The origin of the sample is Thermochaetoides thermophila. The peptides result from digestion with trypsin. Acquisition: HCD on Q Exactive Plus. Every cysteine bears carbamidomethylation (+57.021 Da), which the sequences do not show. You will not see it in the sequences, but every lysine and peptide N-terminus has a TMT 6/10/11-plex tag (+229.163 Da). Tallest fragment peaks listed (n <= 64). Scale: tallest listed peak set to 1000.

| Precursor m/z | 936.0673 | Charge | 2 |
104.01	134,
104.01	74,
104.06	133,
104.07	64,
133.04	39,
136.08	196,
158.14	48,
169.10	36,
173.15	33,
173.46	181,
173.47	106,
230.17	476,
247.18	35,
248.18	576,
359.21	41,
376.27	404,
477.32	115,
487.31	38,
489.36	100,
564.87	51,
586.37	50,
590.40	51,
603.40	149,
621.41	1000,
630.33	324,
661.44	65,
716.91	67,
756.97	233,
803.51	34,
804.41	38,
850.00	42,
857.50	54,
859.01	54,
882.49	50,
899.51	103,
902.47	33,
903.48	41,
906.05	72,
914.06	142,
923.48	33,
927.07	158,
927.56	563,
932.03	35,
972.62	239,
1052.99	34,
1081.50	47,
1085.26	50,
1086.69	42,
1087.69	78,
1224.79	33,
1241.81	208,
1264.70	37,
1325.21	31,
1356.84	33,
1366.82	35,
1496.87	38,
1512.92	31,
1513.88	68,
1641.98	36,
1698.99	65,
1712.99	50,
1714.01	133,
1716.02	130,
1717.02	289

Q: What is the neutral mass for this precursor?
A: It comes to 1870.120 Da, via (m/z − 1.00728) × 2.

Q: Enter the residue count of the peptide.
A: It contains 13 residues.

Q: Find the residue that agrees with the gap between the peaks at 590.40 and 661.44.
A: For a gap of 71.04, the match is alanine (A), with residue mass 71.04.

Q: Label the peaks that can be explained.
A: [(376.27, "y1 +K"), (477.32, "y2 +T"), (590.40, "y3 +I"), (661.44, "y4 +A"), (972.62, "y7 +PTI"), (564.87, "y8(2+) +R"), (1241.81, "y9 +L"), (621.41, "y9(2+)"), (1356.84, "y10 +D"), (1512.92, "y12 +GV"), (756.97, "y12(2+)"), (359.21, "b1 +E"), (630.33, "b4 +GVD"), (899.51, "b6 +LR"), (1224.79, "y9-17"), (882.49, "b6-17"), (1264.70, "b10-17"), (487.31, "a3"), (927.07, "parent-18(2+)"), (927.56, "parent-17(2+)"), (230.17, "tag ion")]

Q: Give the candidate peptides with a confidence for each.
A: EGVDLRPTIAITK (confidence 99%)

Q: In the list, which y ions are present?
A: y1, y2, y3, y4, y7, y8, y9, y10 and y12.

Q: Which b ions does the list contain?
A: b1, b4 and b6.

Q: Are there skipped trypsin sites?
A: Zero.